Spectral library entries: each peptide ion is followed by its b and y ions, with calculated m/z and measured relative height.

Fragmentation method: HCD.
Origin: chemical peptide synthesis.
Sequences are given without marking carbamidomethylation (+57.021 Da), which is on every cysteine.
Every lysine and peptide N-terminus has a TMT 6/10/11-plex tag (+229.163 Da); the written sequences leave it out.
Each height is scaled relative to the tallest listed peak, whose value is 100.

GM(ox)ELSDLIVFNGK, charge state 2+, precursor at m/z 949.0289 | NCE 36
BEGIN PEAKS
- 287.192;25 <b1>
- 376.276;55 <y1>
- 433.297;65 <y2>
- 434.227;5 <b2>
- 547.340;69 <y3>
- 563.270;17 <b3>
- 611.356;2 <y9(2+)>
- 676.354;11 <b4>
- 694.409;100 <y4>
- 732.419;2 <y11(2+)>
- 763.386;5 <b5>
- 793.477;83 <y5>
- 878.413;34 <b6>
- 906.561;34 <y6>
- 991.497;20 <b7>
- 1019.645;45 <y7>
- 1104.581;17 <b8>
- 1134.672;17 <y8>
- 1203.649;11 <b9>
- 1221.704;26 <y9>
- 1334.788;14 <y10>
- 1463.831;8 <y11>
END PEAKS

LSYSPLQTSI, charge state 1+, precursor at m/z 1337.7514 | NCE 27
BEGIN PEAKS
- 343.254;17 <b1>
- 430.286;13 <b2>
- 593.350;34 <b3>
- 658.377;27 <y6>
- 680.382;100 <b4>
- 745.409;11 <y7>
- 890.518;36 <b6>
- 995.504;7 <y9>
- 1018.577;61 <b7>
- 1119.625;47 <b8>
- 1206.657;25 <b9>
END PEAKS

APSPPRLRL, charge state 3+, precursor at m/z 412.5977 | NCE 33
BEGIN PEAKS
- 132.102;2 <y1>
- 288.203;3 <y2>
- 301.207;57 <b1>
- 327.724;1 <y5(2+)>
- 376.250;11 <y6(2+)>
- 398.260;4 <b2>
- 401.287;7 <y3>
- 418.253;7 <b6(2+)>
- 419.767;2 <y7(2+)>
- 468.293;46 <y8(2+)>
- 485.292;100 <b3>
- 654.441;2 <y5>
- 751.494;2 <y6>
- 935.578;1 <y8>
END PEAKS

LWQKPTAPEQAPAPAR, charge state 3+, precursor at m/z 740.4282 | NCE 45
BEGIN PEAKS
- 172.108;4 <y3(2+)>
- 175.119;80 <y1>
- 246.156;5 <y2>
- 343.209;25 <y3>
- 343.254;100 <b1>
- 414.246;7 <y4>
- 507.829;33 <b4(2+)>
- 511.299;47 <y5>
- 529.334;46 <b2>
- 556.355;5 <b5(2+)>
- 582.336;24 <y6>
- 606.879;19 <b6(2+)>
- 642.397;25 <b7(2+)>
- 657.392;47 <b3>
- 710.394;34 <y7>
- 755.445;16 <b9(2+)>
- 819.474;7 <b10(2+)>
- 839.437;11 <y8>
- 845.976;3 <y14(2+)>
- 936.490;52 <y9>
- 1007.527;17 <y10>
- 1014.650;9 <b4>
- 1108.575;13 <y11>
- 1205.627;70 <y12>
END PEAKS

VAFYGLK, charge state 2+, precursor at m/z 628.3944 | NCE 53
BEGIN PEAKS
- 329.239;100 <b1>
- 376.276;28 <y1>
- 400.276;70 <b2>
- 489.360;5 <y2>
- 546.381;11 <y3>
- 547.344;19 <b3>
- 709.445;5 <y4>
- 710.407;4 <b4>
- 767.429;3 <b5>
- 856.513;1 <y5>
END PEAKS

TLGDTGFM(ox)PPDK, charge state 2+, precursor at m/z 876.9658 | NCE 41
BEGIN PEAKS
- 331.218;52 <b1>
- 376.276;100 <y1>
- 444.302;21 <b2>
- 491.303;9 <y2>
- 501.323;14 <b3>
- 588.355;36 <y3>
- 616.350;71 <b4>
- 685.408;87 <y4>
- 717.398;15 <b5>
- 774.419;37 <b6>
- 921.488;34 <b7>
- 1068.523;1 <b8>
END PEAKS

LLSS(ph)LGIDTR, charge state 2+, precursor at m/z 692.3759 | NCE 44
BEGIN PEAKS
- 175.119;20 <y1>
- 276.167;100 <y2>
- 343.254;31 <b1>
- 391.194;2 <y3>
- 456.338;18 <b2>
- 543.370;4 <b3>
- 561.299;2 <y5>
- 674.383;2 <y6>
END PEAKS

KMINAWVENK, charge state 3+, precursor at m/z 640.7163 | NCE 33
BEGIN PEAKS
- 359.738;17 <b2(2+)>
- 376.276;33 <y1>
- 416.280;33 <b3(2+)>
- 473.301;50 <b4(2+)>
- 490.319;42 <y2>
- 508.820;92 <b5(2+)>
- 601.860;92 <b6(2+)>
- 619.361;100 <y3>
- 651.394;67 <b7(2+)>
- 715.915;25 <b8(2+)>
- 718.430;58 <y4>
- 904.509;17 <y5>
- 1016.633;8 <b5>
- 1089.589;8 <y7>
END PEAKS

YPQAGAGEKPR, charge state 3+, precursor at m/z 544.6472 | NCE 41
BEGIN PEAKS
- 175.119;28 <y1>
- 272.172;14 <y2>
- 315.218;10 <y3(2+)>
- 393.234;46 <b1>
- 408.250;4 <y5(2+)>
- 472.280;4 <y7(2+)>
- 507.798;6 <y8(2+)>
- 571.828;9 <y9(2+)>
- 618.345;17 <b3>
- 620.354;100 <y10(2+)>
- 629.430;5 <y3>
- 680.885;4 <b9(2+)>
- 689.382;4 <b4>
- 729.411;3 <b10(2+)>
- 746.403;11 <b5>
- 815.494;5 <y5>
- 943.552;14 <y7>
- 1003.505;3 <b8>
- 1014.589;19 <y8>
- 1142.648;3 <y9>
- 1239.701;7 <y10>
END PEAKS

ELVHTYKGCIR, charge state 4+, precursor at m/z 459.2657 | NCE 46
BEGIN PEAKS
- 175.119;22 <y1>
- 288.203;3 <y2>
- 354.716;2 <b4(2+)>
- 359.213;100 <b1>
- 405.240;1 <b5(2+)>
- 431.760;4 <y5(2+)>
- 448.234;2 <y3>
- 472.297;74 <b2>
- 505.255;9 <y4>
- 513.292;7 <y6(2+)>
- 563.816;9 <y7(2+)>
- 571.365;32 <b3>
- 632.345;2 <y8(2+)>
- 708.424;2 <b4>
END PEAKS